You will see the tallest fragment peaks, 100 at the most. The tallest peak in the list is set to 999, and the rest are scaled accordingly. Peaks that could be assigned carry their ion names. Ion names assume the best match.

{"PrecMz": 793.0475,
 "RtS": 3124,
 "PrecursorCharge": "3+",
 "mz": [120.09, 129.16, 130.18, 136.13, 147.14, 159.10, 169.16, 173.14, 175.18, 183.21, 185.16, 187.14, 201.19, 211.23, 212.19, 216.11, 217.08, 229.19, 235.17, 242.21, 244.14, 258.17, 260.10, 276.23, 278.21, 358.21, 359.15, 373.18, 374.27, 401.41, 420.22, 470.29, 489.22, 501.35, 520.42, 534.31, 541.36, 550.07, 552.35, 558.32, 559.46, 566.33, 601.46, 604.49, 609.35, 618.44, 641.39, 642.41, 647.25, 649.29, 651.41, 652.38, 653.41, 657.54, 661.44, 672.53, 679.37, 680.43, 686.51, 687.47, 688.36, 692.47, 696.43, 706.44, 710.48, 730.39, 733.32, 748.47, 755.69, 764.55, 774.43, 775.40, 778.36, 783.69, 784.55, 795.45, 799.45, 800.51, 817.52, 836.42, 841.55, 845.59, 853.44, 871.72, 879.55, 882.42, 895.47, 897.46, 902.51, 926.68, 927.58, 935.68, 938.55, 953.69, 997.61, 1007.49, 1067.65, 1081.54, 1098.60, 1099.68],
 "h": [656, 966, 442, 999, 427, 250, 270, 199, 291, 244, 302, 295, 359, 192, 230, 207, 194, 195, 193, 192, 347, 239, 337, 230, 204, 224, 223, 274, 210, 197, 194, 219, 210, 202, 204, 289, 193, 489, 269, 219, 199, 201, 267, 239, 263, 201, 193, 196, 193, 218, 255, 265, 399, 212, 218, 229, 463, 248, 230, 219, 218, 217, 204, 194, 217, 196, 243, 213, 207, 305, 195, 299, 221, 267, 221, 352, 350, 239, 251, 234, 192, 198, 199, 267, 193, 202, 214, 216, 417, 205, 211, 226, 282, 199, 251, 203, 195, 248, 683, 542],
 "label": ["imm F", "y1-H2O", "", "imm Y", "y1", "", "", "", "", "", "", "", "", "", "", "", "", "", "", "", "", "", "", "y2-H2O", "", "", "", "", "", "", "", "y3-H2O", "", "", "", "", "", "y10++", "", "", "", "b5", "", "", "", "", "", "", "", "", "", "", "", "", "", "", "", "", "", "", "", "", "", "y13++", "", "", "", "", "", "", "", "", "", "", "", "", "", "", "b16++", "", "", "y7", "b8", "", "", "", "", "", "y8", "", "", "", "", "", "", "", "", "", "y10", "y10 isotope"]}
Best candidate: YGESEADTIAELPVGTANAH(cam)FK
Conf.: 0.70
Close rivals: anything else (confidence 0.30)
Precursor neutral mass: 2376.121 Da

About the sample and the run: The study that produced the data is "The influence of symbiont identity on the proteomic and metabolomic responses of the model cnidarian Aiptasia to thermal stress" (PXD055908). The origin of the sample is Exaiptasia diaphana. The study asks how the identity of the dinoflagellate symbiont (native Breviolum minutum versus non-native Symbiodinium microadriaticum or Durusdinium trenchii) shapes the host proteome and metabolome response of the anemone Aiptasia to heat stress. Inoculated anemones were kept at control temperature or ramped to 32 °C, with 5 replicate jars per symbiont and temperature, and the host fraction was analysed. The sample: material: host tissue fraction (symbionts removed). Digestion of the proteins employed trypsin. Spectra from Orbitrap Fusion Lumos, fragmentation method HCD. Fragments were measured at unit resolution, so match them within 0.5 m/z.